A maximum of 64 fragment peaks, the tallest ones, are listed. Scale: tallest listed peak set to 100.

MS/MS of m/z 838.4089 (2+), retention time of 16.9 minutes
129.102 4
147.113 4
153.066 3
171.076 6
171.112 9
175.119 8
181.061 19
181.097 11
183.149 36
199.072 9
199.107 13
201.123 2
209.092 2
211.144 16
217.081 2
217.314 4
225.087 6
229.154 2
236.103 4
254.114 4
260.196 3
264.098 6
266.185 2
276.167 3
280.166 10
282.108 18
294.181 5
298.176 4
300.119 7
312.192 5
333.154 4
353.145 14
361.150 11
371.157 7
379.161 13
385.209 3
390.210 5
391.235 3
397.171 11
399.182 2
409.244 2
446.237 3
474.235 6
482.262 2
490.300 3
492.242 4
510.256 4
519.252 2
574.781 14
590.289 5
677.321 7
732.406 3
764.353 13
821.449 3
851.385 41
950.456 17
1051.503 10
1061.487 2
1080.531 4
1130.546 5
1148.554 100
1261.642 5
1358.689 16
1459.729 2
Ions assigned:
mz,ion
175.119,y1 +R
276.167,y2 +T
390.210,y3 +N
519.252,y4 +E
590.289,y5 +A
677.321,y6 +S
764.353,y7 +S
851.385,y8 +S
950.456,y9 +V
1051.503,y10 +T
1148.554,y11 +P
574.781,y11²⁺
1261.642,y12 +L
1358.689,y13 +P
1459.729,y14 +T
217.081,b2 +(+42.01)-SS
1130.546,y11-H2O
199.072,b2-H2O
300.119,b3-H2O
397.171,b4-H2O
510.256,b5-H2O
171.112,int. TP-CO
181.097,int. TP-H2O
183.149,int. PL-CO
199.107,int. TP
201.123,int. TV
211.144,int. PL
280.166,int. PTV-H2O
294.181,int. TPL-H2O
298.176,int. PTV
312.192,int. TPL
385.209,int. PTVS
409.244,int. TPLP
Sequence: (+42.01)-SSTPLPTVSSSAENTR
Conf.: good
Modified residues: acetylation on the N-terminus; Mass error: -1.7 ppm; Taxon: Mus musculus; Neutral mass: 1674.803 Da; Order not fixed by the main ion series: S1-S2

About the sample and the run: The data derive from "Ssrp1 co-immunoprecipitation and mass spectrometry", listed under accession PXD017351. Sample: Mus musculus. Sample conditions: strain: E14 embryonic stem cells; material: cells; treatment: control: 3HA tag only (empty pCAG-3HA); extract: anti-HA immunoprecipitation. Protein digestion was performed with trypsin. Precursors were fragmented using HCD; instrument: Q Exactive.